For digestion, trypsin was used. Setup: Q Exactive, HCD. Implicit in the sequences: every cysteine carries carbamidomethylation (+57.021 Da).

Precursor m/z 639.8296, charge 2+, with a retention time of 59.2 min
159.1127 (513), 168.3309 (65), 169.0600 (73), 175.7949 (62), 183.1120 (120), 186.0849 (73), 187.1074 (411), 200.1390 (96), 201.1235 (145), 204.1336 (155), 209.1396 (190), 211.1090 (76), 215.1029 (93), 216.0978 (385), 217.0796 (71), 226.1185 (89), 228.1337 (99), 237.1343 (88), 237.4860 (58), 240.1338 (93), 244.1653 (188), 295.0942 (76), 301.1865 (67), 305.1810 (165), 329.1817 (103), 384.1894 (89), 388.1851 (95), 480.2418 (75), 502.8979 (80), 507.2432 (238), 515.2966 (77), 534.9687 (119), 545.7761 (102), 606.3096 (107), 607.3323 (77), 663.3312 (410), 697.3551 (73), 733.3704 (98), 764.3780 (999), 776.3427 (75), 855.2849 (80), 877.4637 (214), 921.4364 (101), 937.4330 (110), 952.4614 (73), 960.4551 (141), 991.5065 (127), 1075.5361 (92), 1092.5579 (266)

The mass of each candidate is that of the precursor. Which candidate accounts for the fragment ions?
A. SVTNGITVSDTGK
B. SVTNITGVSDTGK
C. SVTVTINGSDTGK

(B)
Matched ions (b and y): 9 for A, 11 for B and 7 for C.

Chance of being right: 99%
Explained peaks: a2 = 159.1127 | internal-VT-18 = 183.1120 | b2 = 187.1074 | internal-NI-28 = 200.1390 | internal-VT = 201.1235 | y2 = 204.1336 | internal-TN = 216.0978 | internal-NI = 228.1337 | y3 = 305.1810 | internal-TNI = 329.1817 | b4-18 = 384.1894 | y5 = 507.2432 | y6 = 606.3096 | y7 = 663.3312 | y8 = 764.3780 | y9 = 877.4637 | y10 = 991.5065 | b11 = 1075.5361 | y11 = 1092.5579